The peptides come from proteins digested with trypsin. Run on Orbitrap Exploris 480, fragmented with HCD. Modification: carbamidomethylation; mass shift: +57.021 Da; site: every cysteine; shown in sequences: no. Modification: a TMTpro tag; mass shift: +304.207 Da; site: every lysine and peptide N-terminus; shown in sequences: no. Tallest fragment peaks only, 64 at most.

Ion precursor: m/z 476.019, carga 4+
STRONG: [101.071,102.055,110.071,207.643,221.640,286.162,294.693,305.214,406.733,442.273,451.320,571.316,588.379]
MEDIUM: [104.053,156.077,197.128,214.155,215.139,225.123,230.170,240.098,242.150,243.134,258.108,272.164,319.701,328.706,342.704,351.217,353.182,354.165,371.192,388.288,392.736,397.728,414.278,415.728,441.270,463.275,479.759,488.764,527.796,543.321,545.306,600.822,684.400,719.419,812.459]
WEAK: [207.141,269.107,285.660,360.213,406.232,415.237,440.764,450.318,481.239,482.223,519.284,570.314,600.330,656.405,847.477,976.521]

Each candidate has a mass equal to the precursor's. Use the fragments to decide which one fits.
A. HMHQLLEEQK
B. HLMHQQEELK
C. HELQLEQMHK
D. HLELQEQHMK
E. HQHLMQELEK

(C)
Count the b and y ions that match: 3 for A, 3 for B, 19 for C, 12 for D and 3 for E.

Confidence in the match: secure
Ion assignments:
451.320: y1
588.379: y2
294.693: y2²⁺
719.419: y3
360.213: y3²⁺
847.477: y4
976.521: y5
488.764: y5²⁺
545.306: y6²⁺
442.273: b1
221.640: b1²⁺
571.316: b2
286.162: b2²⁺
684.400: b3
342.704: b3²⁺
812.459: b4
406.733: b4²⁺
463.275: b5²⁺
527.796: b6²⁺
415.728: y4-NH3²⁺
479.759: y5-H2O²⁺
600.330: y7-H2O²⁺
600.822: y7-NH3²⁺
397.728: b4-H2O²⁺
519.284: b6-NH3²⁺
414.278: a1
543.321: a2
656.405: a3
214.155: LQ-CO internal
215.139: EL-CO internal
225.123: EL-H2O internal
240.098: EQ-H2O internal
242.150: LQ internal
243.134: EL internal
258.108: EQ internal
269.107: MH internal
353.182: ELQ-H2O internal
371.192: ELQ internal
101.071: imm. Q
102.055: imm. E
104.053: imm. M
110.071: imm. H
305.214: tag ion